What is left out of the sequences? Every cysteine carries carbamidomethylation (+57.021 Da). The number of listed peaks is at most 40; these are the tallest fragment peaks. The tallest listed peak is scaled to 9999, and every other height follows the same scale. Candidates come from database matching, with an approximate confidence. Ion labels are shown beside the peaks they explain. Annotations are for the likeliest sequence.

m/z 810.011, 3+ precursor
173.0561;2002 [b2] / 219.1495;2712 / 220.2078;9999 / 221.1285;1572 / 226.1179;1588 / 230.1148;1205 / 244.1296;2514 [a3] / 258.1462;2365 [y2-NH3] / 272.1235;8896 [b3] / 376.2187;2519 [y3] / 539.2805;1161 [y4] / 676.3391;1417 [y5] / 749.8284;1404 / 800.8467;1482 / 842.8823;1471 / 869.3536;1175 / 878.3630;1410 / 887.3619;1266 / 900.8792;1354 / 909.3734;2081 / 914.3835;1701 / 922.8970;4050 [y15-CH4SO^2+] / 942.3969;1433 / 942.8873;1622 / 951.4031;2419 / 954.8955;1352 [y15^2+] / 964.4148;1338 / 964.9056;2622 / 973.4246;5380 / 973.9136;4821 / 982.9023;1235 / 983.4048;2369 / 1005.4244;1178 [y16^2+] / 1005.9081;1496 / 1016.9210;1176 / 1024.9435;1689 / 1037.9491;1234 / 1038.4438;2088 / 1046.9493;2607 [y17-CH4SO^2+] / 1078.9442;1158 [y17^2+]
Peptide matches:
* GDVFTCSVM[Oxidation]HEALHNHYTQK + a calcium ion in place of two protons (+37.947 Da) (site open) (prob. 40%)

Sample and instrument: The sample material stems from Plasmodium falciparum 3D7. Saponin-isolated parasites lysed in NP-40 buffer, anti-HA immunoprecipitation with protein A/G beads, SDS elution, in-gel stacking, trypsin digestion; LC-MS/MS on Q Exactive HF with HCD fragmentation. Experimental condition: material: asexual blood-stage parasites (saponin-isolated); extract: anti-HA immunoprecipitate. Proteolysis was carried out with trypsin. Mass spectrometer Q Exactive HF, fragmentation HCD.